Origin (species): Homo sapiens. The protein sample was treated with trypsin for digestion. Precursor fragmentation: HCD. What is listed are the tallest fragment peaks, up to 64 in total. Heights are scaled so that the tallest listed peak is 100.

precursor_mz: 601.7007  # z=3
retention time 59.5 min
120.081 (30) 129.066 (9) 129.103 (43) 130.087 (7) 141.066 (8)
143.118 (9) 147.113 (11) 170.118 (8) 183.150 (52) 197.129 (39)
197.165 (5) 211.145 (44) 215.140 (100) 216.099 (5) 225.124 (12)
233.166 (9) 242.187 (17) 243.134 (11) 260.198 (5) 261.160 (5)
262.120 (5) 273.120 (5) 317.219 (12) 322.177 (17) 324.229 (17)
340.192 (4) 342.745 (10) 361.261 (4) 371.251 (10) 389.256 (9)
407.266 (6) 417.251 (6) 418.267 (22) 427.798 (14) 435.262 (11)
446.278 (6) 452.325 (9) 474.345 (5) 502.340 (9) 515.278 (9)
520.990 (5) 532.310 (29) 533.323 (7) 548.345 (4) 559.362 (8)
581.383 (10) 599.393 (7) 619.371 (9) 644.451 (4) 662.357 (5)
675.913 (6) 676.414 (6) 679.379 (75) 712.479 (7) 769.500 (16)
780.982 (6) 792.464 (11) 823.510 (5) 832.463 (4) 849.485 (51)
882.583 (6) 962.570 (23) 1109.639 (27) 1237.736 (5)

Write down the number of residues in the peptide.
Length: 16 residues.

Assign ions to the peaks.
[(120.081, "immonium F"), (129.103, "y(1)-H2O"), (130.087, "y(1)-NH3"), (147.113, "y(1)"), (183.150, "internal LP-CO"), (211.145, "internal LP"), (215.140, "a(2)"), (216.099, "internal NT"), (225.124, "b(2)-H2O"), (233.166, "internal FL-CO"), (242.187, "y(2)-H2O"), (243.134, "b(2)"), (260.198, "y(2)"), (261.160, "internal FL"), (262.120, "internal FN"), (273.120, "internal NTG"), (317.219, "y(3)"), (322.177, "b(3)-H2O"), (324.229, "internal LPL"), (389.256, "internal LKF"), (418.267, "y(4)"), (435.262, "b(4)-H2O"), (446.278, "internal KFLG"), (452.325, "internal PLLK"), (502.340, "internal LLKF"), (520.990, "y(14)^3+"), (532.310, "y(5)"), (548.345, "b(5)-H2O"), (599.393, "internal PLLKF"), (619.371, "y(11)^2+"), (662.357, "y(6)-NH3"), (675.913, "y(12)^2+"), (676.414, "y(12)^2+ isotope"), (679.379, "y(6)"), (712.479, "internal PLLKFL"), (780.982, "y(14)^2+"), (792.464, "y(7)"), (823.510, "b(7)-H2O"), (832.463, "y(8)-NH3"), (849.485, "y(8)"), (962.570, "y(9)"), (1109.639, "y(10)"), (1237.736, "y(11)")]

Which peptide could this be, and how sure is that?
ELPLLKFLGIFNTGLK (0.99)